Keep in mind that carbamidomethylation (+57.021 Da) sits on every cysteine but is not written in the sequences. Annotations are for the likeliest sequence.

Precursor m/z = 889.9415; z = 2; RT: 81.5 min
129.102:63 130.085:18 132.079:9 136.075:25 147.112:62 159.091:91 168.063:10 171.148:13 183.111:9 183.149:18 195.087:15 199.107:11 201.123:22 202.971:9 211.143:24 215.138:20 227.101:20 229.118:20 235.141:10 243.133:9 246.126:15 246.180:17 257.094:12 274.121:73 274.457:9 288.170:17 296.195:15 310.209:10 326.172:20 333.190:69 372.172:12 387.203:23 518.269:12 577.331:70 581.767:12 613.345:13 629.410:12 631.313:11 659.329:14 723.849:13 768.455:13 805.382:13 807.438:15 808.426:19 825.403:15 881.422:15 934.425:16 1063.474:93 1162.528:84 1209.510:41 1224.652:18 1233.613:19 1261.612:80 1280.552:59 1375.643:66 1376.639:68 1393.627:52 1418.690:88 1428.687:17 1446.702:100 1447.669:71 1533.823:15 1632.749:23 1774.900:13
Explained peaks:
m/z 129.102: y1-18
m/z 130.085: y1-17
m/z 136.075: Y immonium
m/z 147.112: y1
m/z 159.091: W immonium
m/z 201.123: internal-EV-28
m/z 215.138: a2
m/z 229.118: internal-EV
m/z 243.133: b2
m/z 333.190: y2
m/z 387.203: y3-17
m/z 518.269: y4
m/z 581.767: b9^2
m/z 631.313: b10^2
m/z 723.849: b12^2
m/z 805.382: b6
m/z 825.403: y13^2
m/z 881.422: prec-17^2
m/z 934.425: b7
m/z 1063.474: b8
m/z 1162.528: b9
m/z 1233.613: a10
m/z 1261.612: b10
m/z 1375.643: b11
m/z 1376.639: b11 M+1
m/z 1418.690: a12
m/z 1428.687: b12-18
m/z 1446.702: b12
m/z 1632.749: b13
Candidates, best first:
1. EINYREEEVVNAWK [0.99]
Modified residues: none; Elemental formula: C79H119N21O26; Calculated mass: 1777.8635 Da; Precursor mass error: +2.8 ppm; Explained intensity: 60%; Cleavages seen: 10 of 13; Organism: Mytilus edulis; Measured neutral mass: 1777.868 Da; Residues the ladder does not order: N3-E6

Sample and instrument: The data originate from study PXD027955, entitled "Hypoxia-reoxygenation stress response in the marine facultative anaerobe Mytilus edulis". Sample origin: Mytilus edulis. Experimental condition: material: digestive gland mitochondria; extract: phosphoprotein enrichment; treatment: normoxic control. Cleavage enzyme: trypsin. Instrument = Q Exactive.